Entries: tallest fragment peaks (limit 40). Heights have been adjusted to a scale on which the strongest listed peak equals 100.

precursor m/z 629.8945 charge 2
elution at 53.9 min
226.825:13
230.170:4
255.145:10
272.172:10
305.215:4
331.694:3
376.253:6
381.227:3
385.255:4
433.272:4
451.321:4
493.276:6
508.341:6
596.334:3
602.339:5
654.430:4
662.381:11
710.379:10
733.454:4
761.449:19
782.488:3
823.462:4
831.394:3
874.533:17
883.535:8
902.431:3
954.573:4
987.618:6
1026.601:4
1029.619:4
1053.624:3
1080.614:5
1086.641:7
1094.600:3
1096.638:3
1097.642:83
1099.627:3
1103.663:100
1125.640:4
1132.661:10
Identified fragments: y2 +PR 272.172; y3 +I 385.255; y6 +GVI 654.430; y7 +Q 782.488; y8 +T 883.535; b1 +(+304.21)-A 376.253; b4 +TQG 662.381; b5 +V 761.449; b6 +I 874.533; b7 +I 987.618; y2-NH3 255.145; a5 733.454; cleaved tag 305.215
Peptide candidates:
  (+304.21)-ATQGVIIPR - 99%
Mods: a TMTpro tag on the N-terminus
Elemental formula: C50[13C]7H100N14[15N]2O15
Error: +1.2 ppm
Cleavages seen: 7 of 8
From protein: Beta sliding clamp (dnaN, Q6MRS0)
Residues: 191-199
Species: Bdellovibrio bacteriovorus
Peptide ends: one end was not made by the enzyme

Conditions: The digestion used trypsin. Measured on Orbitrap Fusion Lumos.